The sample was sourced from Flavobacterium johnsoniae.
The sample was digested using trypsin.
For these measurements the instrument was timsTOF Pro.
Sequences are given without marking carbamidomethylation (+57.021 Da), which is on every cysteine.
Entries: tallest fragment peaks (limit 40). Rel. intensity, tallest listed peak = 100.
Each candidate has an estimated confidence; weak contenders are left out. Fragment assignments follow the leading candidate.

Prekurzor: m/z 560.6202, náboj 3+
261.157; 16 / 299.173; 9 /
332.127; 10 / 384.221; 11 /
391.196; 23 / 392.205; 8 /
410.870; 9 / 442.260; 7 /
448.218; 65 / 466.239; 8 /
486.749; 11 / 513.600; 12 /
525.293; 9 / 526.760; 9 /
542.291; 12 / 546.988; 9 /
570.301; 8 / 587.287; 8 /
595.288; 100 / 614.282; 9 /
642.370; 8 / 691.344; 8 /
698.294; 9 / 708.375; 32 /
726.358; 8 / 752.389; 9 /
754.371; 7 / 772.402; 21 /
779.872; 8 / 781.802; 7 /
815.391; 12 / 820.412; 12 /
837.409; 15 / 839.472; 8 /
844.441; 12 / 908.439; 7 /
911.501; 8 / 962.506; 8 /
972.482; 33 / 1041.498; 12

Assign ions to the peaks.
int. MAE	332.13
y3	391.20
y4	448.22
b9²⁺	486.75
b5	542.29
y5	595.29
y6-NH3	691.34
y6	708.38
b7	772.40
y7	837.41
y8	908.44
b9	972.48

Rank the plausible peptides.
EKGNLVMAEIFGESR, 99%

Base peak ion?
The peak at m/z 595.288 comes from y5, that is, the last 5 residues (FGESR), charge 1+.